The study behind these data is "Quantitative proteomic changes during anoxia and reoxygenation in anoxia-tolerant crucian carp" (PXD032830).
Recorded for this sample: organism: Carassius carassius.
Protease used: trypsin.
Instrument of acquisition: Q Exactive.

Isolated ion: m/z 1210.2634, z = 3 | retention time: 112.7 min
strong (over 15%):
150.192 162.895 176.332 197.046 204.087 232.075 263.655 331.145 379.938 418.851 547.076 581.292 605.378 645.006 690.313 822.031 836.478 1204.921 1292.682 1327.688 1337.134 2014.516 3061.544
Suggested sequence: AC[Carbamidomethyl]VIHGTDLKDYSQEQIDEVLQNHTEIVFAR, probability 0.60; another sequence or form, probability 0.40
Observed mass: 3627.768 Da
Matched peaks: 1327.69 -> y11 | 581.29 -> b5 | 232.08 -> b2 | 605.38 -> y5 | 331.15 -> b3